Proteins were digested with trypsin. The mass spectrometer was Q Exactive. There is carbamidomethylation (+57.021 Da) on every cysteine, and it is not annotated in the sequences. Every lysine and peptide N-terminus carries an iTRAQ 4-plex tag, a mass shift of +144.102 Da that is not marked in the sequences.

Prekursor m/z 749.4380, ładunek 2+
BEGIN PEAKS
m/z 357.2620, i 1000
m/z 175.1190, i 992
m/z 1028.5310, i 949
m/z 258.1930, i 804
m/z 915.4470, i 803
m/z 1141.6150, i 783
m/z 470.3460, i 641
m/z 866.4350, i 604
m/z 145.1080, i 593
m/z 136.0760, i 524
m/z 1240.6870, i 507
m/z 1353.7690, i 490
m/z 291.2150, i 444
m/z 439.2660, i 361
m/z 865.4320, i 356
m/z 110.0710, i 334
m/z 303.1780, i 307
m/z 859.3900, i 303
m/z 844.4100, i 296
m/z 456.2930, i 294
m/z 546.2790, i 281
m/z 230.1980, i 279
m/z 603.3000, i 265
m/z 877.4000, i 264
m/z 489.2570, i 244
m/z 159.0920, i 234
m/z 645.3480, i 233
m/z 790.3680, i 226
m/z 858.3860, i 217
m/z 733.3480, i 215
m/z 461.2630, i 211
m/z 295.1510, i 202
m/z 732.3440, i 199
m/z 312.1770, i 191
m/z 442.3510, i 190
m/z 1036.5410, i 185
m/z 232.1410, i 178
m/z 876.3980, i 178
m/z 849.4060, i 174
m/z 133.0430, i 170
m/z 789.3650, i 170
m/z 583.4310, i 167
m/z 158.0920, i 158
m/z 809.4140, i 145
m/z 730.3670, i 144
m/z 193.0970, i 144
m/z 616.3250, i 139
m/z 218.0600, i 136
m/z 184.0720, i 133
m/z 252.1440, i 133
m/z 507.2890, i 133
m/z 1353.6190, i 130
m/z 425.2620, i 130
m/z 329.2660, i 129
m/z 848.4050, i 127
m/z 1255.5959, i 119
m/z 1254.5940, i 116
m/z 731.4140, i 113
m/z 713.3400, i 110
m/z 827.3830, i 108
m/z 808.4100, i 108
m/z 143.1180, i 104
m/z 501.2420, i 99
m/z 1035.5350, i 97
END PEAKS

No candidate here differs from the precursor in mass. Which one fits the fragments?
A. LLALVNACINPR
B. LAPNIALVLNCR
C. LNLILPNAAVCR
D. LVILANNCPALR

Answer: D

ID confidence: 99%
Matched peaks: 175.1190 is y1 | 456.2930 is y4 | 616.3250 is y5 | 730.3670 is y6 | 844.4100 is y7 | 915.4470 is y8 | 1028.5310 is y9 | 1141.6150 is y10 | 1240.6870 is y11 | 258.1930 is b1 | 357.2620 is b2 | 470.3460 is b3 | 583.4310 is b4 | 158.0920 is y1-NH3 | 439.2660 is y4-NH3 | 713.3400 is y6-NH3 | 827.3830 is y7-NH3 | 230.1980 is a1 | 329.2660 is a2 | 442.3510 is a3 | 133.0430 is imm C(cam) | 145.1080 is cleaved tag